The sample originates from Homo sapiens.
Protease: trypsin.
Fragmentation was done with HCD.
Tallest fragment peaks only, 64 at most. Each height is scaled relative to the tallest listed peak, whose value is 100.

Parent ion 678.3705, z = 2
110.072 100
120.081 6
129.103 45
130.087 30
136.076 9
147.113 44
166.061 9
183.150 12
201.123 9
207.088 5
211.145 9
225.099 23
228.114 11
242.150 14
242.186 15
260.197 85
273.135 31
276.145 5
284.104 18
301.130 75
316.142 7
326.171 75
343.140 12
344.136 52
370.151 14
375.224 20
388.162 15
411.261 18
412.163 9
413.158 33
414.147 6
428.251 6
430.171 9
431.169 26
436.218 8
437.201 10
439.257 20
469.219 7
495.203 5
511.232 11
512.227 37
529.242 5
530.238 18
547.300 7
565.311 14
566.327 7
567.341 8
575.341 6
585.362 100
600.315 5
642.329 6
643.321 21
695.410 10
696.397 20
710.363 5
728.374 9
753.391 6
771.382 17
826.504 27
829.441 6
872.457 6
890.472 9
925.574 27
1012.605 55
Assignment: [+43.0058]-YHSVLQPLDIK
Posterior probability: 99%
Theoretical neutral mass: 1354.7245 Da; Explained intensity: 72%; Protein: D-amino-acid oxidase (DAO, P14920); Protein positions: 23-33; Species: Homo sapiens
Peak labels: 585.362 y5 | 110.072 imm H | 260.197 y2 | 326.171 int(PLD) | 1012.605 y9 | 344.136 b2 | 129.103 y1-H2O | 147.113 y1 | 512.227 b4-H2O | 413.158 b3-H2O | 130.087 y1-NH3 | 925.574 y8 | 826.504 y7 | 431.169 b3 | 225.099 int(HS) | 643.321 b5 | 439.257 int(PLDI) | 375.224 y3 | 696.397 y6-NH3 | 530.238 b4 | 771.382 b6 | 242.186 y2-H2O | 242.150 int(LQ) | 183.150 int(PL-CO) | 695.410 y6-H2O | 136.076 imm Y | 211.145 int(PL) | 566.327 y10-H2O 2+ | 316.142 a2 | 428.251 int(SVLQ) | 575.341 y10 2+ | 207.088 int(HS-H2O)